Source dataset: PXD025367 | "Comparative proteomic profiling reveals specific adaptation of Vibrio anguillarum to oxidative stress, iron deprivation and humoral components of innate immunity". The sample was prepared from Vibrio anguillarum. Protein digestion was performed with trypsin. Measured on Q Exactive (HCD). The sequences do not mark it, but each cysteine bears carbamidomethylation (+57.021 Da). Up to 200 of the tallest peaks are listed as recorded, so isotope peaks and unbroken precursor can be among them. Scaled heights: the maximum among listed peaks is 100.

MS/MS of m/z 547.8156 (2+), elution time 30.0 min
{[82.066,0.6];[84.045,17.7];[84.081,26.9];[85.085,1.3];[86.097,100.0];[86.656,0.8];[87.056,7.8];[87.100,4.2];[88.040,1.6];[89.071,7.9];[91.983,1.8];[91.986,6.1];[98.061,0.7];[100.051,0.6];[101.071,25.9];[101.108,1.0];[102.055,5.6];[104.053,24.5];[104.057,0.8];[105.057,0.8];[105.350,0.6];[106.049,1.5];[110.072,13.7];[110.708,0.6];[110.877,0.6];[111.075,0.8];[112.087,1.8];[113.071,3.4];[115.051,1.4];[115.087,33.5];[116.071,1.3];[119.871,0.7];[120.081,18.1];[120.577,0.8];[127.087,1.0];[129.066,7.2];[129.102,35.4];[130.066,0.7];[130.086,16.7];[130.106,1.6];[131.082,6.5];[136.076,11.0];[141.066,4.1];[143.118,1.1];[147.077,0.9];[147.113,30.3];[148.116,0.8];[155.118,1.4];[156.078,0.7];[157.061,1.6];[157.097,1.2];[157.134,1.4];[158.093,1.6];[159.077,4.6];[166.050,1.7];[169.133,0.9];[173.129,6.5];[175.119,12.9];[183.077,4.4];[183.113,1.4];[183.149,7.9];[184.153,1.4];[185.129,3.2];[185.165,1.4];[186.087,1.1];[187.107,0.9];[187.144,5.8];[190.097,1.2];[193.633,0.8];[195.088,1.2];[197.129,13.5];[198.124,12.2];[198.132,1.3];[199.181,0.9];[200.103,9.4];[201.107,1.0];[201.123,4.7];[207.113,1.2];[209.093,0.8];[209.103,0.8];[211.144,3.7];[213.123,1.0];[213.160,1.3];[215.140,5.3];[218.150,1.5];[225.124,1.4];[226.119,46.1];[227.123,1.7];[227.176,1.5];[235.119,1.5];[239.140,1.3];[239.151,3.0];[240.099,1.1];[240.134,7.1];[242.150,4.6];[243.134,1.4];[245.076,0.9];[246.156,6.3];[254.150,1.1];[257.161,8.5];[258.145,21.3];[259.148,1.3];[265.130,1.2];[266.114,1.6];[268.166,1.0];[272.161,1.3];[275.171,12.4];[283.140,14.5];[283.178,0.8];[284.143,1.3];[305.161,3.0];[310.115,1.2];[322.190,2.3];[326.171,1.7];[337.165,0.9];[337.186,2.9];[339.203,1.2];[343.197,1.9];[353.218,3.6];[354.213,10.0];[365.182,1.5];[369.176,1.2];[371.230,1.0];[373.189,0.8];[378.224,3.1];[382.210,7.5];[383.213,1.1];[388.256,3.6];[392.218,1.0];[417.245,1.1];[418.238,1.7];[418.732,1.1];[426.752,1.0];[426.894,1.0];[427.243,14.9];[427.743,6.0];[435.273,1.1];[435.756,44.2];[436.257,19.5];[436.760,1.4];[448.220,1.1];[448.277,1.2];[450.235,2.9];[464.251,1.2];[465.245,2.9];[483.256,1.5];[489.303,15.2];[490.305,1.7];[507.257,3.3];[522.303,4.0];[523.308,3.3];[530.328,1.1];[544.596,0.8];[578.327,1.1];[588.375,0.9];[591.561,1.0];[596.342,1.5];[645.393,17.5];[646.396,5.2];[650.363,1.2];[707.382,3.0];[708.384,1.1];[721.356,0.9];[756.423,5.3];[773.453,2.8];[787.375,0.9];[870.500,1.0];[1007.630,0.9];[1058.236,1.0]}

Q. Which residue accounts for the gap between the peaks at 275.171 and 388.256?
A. Spacing 113.085 -> leucine or isoleucine (L/I), residue mass 113.084.

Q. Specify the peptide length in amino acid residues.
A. The peptide is 10 residues long.

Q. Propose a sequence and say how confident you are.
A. [Gln->pyro-Glu]-QLPQGVTLQK (99%)

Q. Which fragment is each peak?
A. a1 = 84.045; imm. K-NH3 = 84.081; imm. K-NH3 isotope = 85.085; imm. L/I = 86.097; imm. L/I isotope = 87.100; imm. Q = 101.071; imm. K = 101.108; y1-H2O = 129.102; y1-NH3 = 130.086; y1-H2O isotope = 130.106; y1 = 147.113; y1 isotope = 148.116; a2 = 197.129; a2 isotope = 198.132; b2-H2O = 207.113; b2 = 225.124; y2-H2O = 257.161; y2-NH3 = 258.145; y2-NH3 isotope = 259.148; y2 = 275.171; int(PQG) = 283.140; int(PQG) isotope = 284.143; int(LPQ) = 339.203; int(TLQ) = 343.197; y3-NH3 = 371.230; y7-H2O++ = 378.224; int(PQGV) = 382.210; int(PQGV) isotope = 383.213; y3 = 388.256; y8-H2O++ = 426.752; y8-NH3++ = 427.243; y8-NH3++ isotope = 427.743; y8++ = 435.756; y8++ isotope = 436.257; y8++ 2nd isotope = 436.760; b4 = 450.235; int(PQGVT) = 483.256; y4 = 489.303; y4 isotope = 490.305; b5 = 507.257; y5 = 588.375; int(PQGVTL) = 596.342; y6 = 645.393; y6 isotope = 646.396; y7-NH3 = 756.423; y7 = 773.453; y8 = 870.500

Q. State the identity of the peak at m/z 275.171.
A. m/z 275.171, ion y2, the last 2 residues (QK), charge 1+.